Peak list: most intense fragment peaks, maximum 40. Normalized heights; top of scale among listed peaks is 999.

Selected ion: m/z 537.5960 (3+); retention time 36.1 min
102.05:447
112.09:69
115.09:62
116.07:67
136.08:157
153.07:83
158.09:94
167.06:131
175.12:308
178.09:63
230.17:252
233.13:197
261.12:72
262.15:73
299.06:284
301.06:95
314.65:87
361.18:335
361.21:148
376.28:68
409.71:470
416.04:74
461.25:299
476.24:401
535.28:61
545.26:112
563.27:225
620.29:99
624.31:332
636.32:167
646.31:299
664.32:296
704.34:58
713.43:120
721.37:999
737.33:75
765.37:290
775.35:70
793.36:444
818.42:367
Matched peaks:
175.12 y1 +R
461.25 y4 +SQA
624.31 y5 +Y
721.37 y6 +P
361.18 y6^2+
818.42 y7 +P
409.71 y7^2+
361.21 b1 +(+229.16)-M
476.24 b2 +D
563.27 b3 +S
664.32 b4 +T
793.36 b5 +E
158.09 y1-NH3
704.34 y6-NH3
545.26 b3-H2O
646.31 b4-H2O
775.35 b5-H2O
535.28 a3
636.32 a4
765.37 a5
233.13 int(PY-CO)
261.12 int(PY)
102.05 immonium E
112.09 immonium R-NH3
136.08 immonium Y
230.17 tag ion
Leading candidate: (+229.16)-MDSTEPPYSQAR [0.99]
Chemical formula: C65[13C]4H108N17[15N]O24S
Calculated monoisotopic mass: 1609.7609 Da
Mass error: +3.3 ppm
Bonds covered: 9 of 11
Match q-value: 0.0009
Neutral mass: 1609.766 Da
Order not shown by the fragments: S9-A11

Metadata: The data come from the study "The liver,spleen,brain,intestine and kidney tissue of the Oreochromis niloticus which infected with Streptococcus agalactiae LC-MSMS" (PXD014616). Sample organism: Oreochromis niloticus niloticus. Experimental condition: fraction: 5. Proteolytic enzyme: trypsin. The mass spectrometer used was Q Exactive, with HCD as the fragmentation method.